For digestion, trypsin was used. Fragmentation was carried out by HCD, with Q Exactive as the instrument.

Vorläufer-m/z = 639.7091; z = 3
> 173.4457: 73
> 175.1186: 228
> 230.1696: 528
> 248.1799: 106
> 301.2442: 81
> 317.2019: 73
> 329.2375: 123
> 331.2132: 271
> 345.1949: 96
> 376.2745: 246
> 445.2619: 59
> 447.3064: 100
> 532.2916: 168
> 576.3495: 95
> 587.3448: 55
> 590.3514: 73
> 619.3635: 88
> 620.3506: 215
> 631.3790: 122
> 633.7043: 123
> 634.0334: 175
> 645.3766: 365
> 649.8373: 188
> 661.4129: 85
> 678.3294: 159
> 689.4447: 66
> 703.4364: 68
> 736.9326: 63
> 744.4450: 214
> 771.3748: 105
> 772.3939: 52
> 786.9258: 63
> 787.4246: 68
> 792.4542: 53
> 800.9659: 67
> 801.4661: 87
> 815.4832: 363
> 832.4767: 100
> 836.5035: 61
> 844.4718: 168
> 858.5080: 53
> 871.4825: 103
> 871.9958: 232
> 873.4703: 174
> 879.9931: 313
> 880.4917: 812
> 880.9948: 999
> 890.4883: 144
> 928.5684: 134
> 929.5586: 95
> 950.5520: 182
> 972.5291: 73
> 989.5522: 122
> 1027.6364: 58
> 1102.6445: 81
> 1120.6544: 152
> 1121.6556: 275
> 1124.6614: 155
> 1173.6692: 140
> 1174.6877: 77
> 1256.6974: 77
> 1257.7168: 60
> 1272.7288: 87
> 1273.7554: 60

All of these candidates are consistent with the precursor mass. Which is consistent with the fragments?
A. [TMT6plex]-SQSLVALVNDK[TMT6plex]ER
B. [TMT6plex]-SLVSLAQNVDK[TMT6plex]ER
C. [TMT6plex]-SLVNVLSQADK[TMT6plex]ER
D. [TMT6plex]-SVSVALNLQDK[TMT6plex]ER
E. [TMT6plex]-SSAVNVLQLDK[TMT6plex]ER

[TMT6plex]-SQSLVALVNDK[TMT6plex]ER, candidate A. Ion matches (b and y): 21 for A, 9 for B, 7 for C, 7 for D and 8 for E.

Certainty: 99%
Interpreted peaks: 175.1186 -> y1, 661.4129 -> y3, 331.2132 -> y3²⁺, 890.4883 -> y5, 989.5522 -> y6, 1102.6445 -> y7, 1173.6692 -> y8, 587.3448 -> y8²⁺, 1272.7288 -> y9, 736.9326 -> y11²⁺, 800.9659 -> y12²⁺, 317.2019 -> b1, 445.2619 -> b2, 532.2916 -> b3, 645.3766 -> b4, 744.4450 -> b5, 815.4832 -> b6, 928.5684 -> b7, 1027.6364 -> b8, 1256.6974 -> b10, 871.9958 -> b12²⁺, 873.4703 -> y5-NH3, 972.5291 -> y6-NH3, 792.4542 -> y12-NH3²⁺, 1124.6614 -> b9-NH3, 633.7043 -> p-H2O³⁺, 634.0334 -> p-NH3³⁺, 230.1696 -> cleaved tag, 801.4661 -> y12²⁺ isotope